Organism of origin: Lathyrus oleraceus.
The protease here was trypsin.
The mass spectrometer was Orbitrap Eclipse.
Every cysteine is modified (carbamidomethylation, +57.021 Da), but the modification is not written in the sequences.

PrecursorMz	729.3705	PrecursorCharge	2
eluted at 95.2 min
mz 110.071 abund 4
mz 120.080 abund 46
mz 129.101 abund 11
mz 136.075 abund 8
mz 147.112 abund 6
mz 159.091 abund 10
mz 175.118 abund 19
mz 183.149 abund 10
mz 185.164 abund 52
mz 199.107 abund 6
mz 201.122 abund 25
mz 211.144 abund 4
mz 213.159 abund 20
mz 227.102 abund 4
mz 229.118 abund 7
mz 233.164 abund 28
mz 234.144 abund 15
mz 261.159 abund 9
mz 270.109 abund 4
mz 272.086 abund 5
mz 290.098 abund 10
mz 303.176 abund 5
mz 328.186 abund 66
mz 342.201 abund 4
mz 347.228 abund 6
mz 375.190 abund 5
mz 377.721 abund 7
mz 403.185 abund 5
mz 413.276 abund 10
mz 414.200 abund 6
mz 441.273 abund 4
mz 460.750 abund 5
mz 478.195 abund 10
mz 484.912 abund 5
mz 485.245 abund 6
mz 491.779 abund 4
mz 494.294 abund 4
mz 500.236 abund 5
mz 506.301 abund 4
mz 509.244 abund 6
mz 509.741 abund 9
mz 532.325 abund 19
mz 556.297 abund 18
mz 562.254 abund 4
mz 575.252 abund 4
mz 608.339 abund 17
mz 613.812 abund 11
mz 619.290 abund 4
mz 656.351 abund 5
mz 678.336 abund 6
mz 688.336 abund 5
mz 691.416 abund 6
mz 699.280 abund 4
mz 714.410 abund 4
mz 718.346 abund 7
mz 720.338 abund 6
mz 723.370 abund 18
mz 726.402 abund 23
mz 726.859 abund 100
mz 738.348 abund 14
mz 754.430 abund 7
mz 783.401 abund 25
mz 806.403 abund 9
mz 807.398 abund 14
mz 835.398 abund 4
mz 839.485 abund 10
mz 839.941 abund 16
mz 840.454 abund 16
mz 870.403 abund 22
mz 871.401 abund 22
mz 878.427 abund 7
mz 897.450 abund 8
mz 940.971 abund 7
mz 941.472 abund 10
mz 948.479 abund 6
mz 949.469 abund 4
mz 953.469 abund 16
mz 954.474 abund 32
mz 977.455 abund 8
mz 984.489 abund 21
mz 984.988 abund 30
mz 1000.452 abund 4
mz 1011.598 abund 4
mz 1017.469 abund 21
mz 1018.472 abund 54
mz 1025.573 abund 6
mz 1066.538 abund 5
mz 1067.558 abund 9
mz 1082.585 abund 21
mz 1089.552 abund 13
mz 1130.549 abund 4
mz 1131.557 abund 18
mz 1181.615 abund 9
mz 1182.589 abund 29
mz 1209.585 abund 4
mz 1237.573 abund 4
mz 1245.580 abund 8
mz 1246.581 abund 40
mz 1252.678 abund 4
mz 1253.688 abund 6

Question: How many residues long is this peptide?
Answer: The peptide is 13 residues long.

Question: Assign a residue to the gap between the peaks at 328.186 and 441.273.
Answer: The observed gap, 113.087, agrees with the residue mass of leucine or isoleucine (L/I), 113.084.

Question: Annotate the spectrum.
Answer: b3 = 328.19 | a2 = 185.16 | immonium F = 120.08 | y8 iso1 = 871.40 | y8 = 870.40 | y9 = 1017.47 | b2 = 213.16 | y7 = 723.37 | y6 = 608.34 | y9-CH4SO = 953.47 | y2 = 234.14 | y1-H2O = 129.10 | a4 = 413.28 | y8-CH4SO = 806.40 | y11 = 1245.58 | y3 = 347.23 | y1 = 147.11 | y9++ = 509.24 | y9-H2O++ = 500.24 | y10 = 1130.55 | b4 = 441.27 | y4 = 494.29 | int(LDI) = 342.20 | y9-NH3 = 1000.45

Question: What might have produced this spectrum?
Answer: VLDIFM[Oxidation]DGGFLSK, confident, 99%